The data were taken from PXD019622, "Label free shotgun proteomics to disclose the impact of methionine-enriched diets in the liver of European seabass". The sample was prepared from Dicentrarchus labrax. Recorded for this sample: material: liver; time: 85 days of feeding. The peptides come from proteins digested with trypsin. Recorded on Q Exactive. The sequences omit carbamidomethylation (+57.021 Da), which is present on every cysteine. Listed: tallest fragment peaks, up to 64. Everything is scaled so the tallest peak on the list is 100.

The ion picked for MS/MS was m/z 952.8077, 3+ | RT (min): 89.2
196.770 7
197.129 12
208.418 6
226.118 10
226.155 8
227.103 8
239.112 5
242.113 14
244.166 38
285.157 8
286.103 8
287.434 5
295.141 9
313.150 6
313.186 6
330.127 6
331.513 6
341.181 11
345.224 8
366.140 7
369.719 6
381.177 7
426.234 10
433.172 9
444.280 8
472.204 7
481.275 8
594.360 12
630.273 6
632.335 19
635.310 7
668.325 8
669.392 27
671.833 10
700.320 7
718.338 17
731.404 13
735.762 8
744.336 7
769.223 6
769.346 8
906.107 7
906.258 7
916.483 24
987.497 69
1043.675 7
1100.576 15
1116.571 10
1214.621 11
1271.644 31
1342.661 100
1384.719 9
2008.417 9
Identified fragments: y2 +PK 244.17, y4 +SL 444.28, y6 +PQ 669.39, y9 +GCT 987.50, y10 +I 1100.58, y11 +N 1214.62, y12 +G 1271.64, y13 +L 1384.72, y27++ 1342.66, b8 718.34, y2-H2O 226.16, b3-H2O 242.11, b4-H2O 341.18, b7-NH3 630.27, b8-H2O 700.32, int(PV) 197.13, int(PQ) 226.12, int(LGN) 285.16, int(PQS-H2O) 295.14, int(PQS) 313.15, int(PQSL) 426.23, int(PSEGT) 472.20, int(PVLGN) 481.28, int(PVLGNI) 594.36
Putative peptide: TASVSSNASPSEGTPVLGNIGCTPQSLPK, highly likely
Molecular formula: C119H198N34O45S; Calculated monoisotopic mass: 2855.3971 Da; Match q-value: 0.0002; Protein: HTH La-type RNA-binding domain-containing protein (larp1, A0A8C4F0T7); Protein positions: 861-889; Precursor neutral mass: 2855.401 Da